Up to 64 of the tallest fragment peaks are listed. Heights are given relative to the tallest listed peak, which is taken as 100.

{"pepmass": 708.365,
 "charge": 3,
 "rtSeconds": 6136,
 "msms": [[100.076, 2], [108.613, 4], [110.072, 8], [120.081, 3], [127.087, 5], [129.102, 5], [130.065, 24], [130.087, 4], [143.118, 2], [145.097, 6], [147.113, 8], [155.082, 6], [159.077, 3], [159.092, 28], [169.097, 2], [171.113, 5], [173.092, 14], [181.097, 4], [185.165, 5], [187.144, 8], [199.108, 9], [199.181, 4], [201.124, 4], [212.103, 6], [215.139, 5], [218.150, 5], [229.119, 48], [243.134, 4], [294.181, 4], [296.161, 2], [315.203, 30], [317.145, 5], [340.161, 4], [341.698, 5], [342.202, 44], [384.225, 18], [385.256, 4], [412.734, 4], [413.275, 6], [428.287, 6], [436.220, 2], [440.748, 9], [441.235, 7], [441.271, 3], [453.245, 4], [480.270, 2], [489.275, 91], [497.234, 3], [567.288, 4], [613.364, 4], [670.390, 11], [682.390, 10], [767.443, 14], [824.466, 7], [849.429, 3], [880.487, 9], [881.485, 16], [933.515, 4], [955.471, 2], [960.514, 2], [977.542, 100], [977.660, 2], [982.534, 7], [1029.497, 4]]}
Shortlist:
1. ATGSPTPTLEWTGGPGGQLPAK 0.99
Modifications: none | Formula: C94H147N25O31 | Theoretical neutral mass: 2122.0695 Da | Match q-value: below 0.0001 | Species: Homo sapiens | Observed mass: 2122.073 Da | Termini: one end was not made by the enzyme
Assigned peaks:
| m/z | ion |
|---|---|
| 129.102 | y1-H2O |
| 130.087 | y1-NH3 |
| 145.097 | a2 |
| 147.113 | y1 |
| 155.082 | b2-H2O |
| 159.092 | Imm-W |
| 173.092 | b2 |
| 201.124 | y2-NH3 |
| 212.103 | b3-H2O |
| 218.150 | y2 |
| 296.161 | PTP internal |
| 315.203 | y3 |
| 317.145 | b4 |
| 340.161 | PGGQ internal |
| 384.225 | y8 2+ |
| 412.734 | y9 2+ |
| 428.287 | y4 |
| 441.235 | PTLE internal |
| 453.245 | PGGQL internal |
| 497.234 | b6-H2O |
| 613.364 | y6 |
| 670.390 | y7 |
| 767.443 | y8 |
| 824.466 | y9 |
| 881.485 | y10 |
| 955.471 | b10 |
| 982.534 | y11 |

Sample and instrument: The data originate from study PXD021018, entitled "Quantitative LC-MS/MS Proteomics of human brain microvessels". The sample analysed here came from Homo sapiens. Label-free quantitative proteomics of microvessels isolated from human brain samples to measure drug-metabolizing enzymes, transporters and other proteins for use in physiologically based pharmacokinetic models. The samples are individual donor brains. Conditions of this sample: material: brain microvessels; extract: tryptic peptides (FASP). Enzyme used for proteolysis: trypsin. Spectra from Q Exactive HF, fragmentation method HCD.